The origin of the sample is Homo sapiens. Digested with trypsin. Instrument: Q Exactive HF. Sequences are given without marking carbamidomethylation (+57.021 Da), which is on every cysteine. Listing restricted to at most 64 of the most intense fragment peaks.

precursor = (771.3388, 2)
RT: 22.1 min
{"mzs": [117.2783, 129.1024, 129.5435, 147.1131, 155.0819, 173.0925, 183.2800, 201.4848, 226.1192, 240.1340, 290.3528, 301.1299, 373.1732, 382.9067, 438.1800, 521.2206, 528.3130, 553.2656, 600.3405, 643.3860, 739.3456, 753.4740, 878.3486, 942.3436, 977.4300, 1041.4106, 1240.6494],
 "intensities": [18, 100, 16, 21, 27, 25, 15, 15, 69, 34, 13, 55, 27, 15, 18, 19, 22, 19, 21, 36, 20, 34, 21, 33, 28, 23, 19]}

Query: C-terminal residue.
K, lysine.

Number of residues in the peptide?
The peptide has 13 residues.

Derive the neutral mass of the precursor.
With 1.00728 as the proton mass, (m/z − 1.00728) × 2 = 1540.663 Da.

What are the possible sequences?
ATAEKVNQDM[Oxidation]CMK (85%) / ATAEKVNQDMCM[Oxidation]K (15%)

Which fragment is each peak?
147.11 → y1+
438.18 → y3+
942.34 → y7+
1041.41 → y8+
521.22 → y8++
173.09 → b2+
373.17 → b4+
600.34 → b6+
129.10 → y1-H2O+
878.35 → y7-CH4SO+
155.08 → b2-H2O+
226.12 → b3-H2O+
739.35 → precursor-CH4SO++

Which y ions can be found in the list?
y1, y3, y7 and y8.

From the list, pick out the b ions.
b2, b4 and b6.

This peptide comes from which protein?
Lambda-crystallin homolog (CRYL1, Q9Y2S2), residues 275 to 287.